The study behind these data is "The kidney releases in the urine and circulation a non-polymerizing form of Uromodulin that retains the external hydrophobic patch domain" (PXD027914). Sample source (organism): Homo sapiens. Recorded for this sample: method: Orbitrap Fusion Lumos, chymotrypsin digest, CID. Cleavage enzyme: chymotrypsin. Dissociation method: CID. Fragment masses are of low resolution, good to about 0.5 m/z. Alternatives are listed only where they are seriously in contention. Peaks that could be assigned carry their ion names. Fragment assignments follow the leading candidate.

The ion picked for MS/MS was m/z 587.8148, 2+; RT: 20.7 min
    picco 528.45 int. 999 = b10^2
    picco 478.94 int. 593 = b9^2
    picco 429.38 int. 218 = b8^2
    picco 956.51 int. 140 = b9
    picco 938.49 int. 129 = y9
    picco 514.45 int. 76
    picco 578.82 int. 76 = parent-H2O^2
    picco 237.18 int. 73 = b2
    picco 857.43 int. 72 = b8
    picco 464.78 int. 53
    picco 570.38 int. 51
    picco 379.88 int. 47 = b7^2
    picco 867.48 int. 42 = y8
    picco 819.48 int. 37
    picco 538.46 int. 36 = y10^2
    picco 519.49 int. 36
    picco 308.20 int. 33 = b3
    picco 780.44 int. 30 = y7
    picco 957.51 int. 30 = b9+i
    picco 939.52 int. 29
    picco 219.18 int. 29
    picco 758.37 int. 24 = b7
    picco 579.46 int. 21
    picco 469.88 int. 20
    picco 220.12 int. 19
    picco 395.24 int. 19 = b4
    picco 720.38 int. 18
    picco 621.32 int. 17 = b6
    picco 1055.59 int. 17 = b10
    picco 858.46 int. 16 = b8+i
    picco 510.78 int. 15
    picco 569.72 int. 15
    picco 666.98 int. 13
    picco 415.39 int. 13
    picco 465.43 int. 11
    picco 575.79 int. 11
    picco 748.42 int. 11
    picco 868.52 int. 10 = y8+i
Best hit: VHASPEHVVVT 0.99
Formula: C52H83N15O16; Calculated monoisotopic mass: 1173.6142 Da; Specificity: one end was not made by the enzyme; Residues whose order the peaks leave open: P5-E6